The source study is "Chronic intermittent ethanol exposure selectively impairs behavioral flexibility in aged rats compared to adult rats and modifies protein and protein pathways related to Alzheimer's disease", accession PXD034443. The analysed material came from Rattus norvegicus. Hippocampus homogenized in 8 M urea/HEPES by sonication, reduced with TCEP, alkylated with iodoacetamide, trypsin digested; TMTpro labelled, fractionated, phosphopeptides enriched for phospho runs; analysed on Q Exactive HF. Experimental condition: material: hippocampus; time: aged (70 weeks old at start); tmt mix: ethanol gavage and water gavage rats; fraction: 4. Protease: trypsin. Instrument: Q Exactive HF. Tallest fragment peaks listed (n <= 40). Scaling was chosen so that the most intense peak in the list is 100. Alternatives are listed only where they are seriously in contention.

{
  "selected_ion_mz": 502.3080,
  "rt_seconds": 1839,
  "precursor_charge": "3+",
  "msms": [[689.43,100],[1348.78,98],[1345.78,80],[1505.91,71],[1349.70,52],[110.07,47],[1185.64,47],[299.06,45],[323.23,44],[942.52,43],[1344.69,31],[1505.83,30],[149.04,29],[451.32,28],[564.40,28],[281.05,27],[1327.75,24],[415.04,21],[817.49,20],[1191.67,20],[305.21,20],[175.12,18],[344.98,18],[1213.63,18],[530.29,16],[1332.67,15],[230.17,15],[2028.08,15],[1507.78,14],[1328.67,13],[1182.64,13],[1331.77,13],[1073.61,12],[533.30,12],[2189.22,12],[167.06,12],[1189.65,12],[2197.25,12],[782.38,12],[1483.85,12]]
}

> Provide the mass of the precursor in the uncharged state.
1503.902 Da = 3 × (m/z − 1.00728).

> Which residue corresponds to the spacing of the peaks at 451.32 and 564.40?
A difference of 113.08 is observed; it matches leucine or isoleucine (L/I), residue mass 113.08.

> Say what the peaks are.
mz,ion
451.32,y1 +K[TMTpro]
564.40,y2 +L
689.43,b3 +[TMTpro]-RLD
110.07,immonium H
305.21,intact tag

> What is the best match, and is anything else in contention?
[TMTpro]-RLDHDLK[TMTpro] (0.85)

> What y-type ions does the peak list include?
y1 and y2.

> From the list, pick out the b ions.
b3.

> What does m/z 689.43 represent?
The signal at m/z 689.43 is annotated b3: the first 3 residues (RLD), charge 1+.

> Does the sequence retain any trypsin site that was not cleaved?
missed=1; after R1.